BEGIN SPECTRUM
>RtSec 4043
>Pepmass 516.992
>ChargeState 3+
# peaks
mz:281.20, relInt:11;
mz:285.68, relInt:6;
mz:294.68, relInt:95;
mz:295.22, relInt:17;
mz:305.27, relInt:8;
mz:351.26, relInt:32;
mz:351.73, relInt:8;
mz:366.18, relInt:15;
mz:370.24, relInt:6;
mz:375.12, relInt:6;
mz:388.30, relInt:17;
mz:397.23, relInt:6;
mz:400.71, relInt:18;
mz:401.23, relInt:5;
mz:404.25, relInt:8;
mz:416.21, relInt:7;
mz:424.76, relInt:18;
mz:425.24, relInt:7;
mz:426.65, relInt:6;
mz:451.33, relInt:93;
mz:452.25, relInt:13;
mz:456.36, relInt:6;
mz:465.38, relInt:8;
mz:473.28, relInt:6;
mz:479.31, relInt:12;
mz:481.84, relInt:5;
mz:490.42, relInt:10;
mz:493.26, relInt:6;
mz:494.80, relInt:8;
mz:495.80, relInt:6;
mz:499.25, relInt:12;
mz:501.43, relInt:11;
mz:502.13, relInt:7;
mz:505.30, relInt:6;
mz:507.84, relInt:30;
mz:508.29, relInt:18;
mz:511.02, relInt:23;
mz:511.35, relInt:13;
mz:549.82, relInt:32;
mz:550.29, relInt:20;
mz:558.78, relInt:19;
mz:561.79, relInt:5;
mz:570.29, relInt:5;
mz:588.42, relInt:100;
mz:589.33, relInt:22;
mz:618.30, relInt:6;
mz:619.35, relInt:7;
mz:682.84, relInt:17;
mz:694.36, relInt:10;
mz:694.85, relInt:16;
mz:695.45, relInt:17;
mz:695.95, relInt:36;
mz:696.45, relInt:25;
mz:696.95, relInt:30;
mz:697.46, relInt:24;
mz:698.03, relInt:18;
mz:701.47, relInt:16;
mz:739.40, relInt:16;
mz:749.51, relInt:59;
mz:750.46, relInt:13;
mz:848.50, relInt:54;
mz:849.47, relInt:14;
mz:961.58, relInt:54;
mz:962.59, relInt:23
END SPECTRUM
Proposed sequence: (tmtpro)-TITEVLHK(tmtpro), high
Modified residues: a TMTpro tag on the N-terminus and a TMTpro tag on K8
Monoisotopic mass: 1547.9532 Da
Backbone bonds with an ion: 5 of 7
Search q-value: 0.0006
From protein: Flavodoxin (KY5_7219, A0A291QL31)
Species: Streptomyces formicae
Precursor neutral mass: 1547.954 Da
Peak annotations:
294.68,y2²⁺
351.26,y3²⁺
366.18,b4-H2O²⁺
400.71,y4²⁺
424.76,b5²⁺
451.33,y1
452.25,y1+i
456.36,y5-H2O²⁺
465.38,y5²⁺
501.43,b2-H2O
511.02,parent-H2O³⁺
549.82,b7²⁺
570.29,y2-H2O
588.42,y2
589.33,y2+i
701.47,y3
749.51,b4
750.46,b4+i
848.50,b5
849.47,b5+i
961.58,b6
962.59,b6+i

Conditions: This sample is of Streptomyces formicae origin. Experimental condition: material: whole-cell biomass; medium: SFM agar; time: 5 days growth. Proteins were cut into peptides with trypsin. How were the spectra acquired? On Orbitrap Eclipse, using CID. Fragment m/z values are accurate only to about 0.5.